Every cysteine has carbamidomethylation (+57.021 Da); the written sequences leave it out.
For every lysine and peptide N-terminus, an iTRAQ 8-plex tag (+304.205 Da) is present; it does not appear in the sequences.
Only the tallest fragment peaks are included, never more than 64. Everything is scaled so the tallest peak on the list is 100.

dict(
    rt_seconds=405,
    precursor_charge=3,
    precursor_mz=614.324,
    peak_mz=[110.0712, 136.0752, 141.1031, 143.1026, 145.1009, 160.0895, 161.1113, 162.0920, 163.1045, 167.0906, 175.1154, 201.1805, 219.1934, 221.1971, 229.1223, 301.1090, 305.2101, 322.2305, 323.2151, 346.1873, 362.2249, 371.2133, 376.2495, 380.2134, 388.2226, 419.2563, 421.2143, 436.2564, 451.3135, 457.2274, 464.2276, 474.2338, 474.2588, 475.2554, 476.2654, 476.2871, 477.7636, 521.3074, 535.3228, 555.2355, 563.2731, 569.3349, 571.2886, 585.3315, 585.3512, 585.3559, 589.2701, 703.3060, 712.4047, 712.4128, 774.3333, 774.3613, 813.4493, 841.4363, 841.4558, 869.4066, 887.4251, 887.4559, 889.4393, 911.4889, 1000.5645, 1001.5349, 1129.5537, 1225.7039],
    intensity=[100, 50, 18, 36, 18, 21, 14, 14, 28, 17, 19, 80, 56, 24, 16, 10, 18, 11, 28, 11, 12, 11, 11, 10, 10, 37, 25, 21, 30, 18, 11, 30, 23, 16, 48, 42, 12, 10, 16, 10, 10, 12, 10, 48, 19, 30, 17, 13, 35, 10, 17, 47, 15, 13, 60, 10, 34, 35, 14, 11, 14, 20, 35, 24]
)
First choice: NGHVEIIANDQGNR
Posterior probability: 99%
Formula: C69[13C]7H125N26[15N]O26
Calculated mass: 1839.9494 Da
Bond coverage: 9 of 13
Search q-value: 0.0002
Precursor neutral mass: 1839.950 Da
Order taken from the database: G2-V4, G12-R14
Fragment assignments: 110.07 is H immonium; 305.21 is whole tag; 346.19 is y3; 419.26 is b1; 474.23 is y4; 477.76 is b6 2+; 585.33 is a3; 589.27 is y5; 703.31 is y6; 712.40 is b4; 774.36 is y7; 813.45 is a5; 841.46 is b5; 869.41 is y8-H2O; 887.43 is y8; 1129.55 is y10

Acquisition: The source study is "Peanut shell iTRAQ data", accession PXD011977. Species: Arachis hypogaea. The sample: run type: fraction series; material: shell; extract: high-pH reversed-phase peptide fraction; itraq channels: mixed treatment conditions. The peptides come from proteins digested with trypsin. The measurements were made on TripleTOF 5600.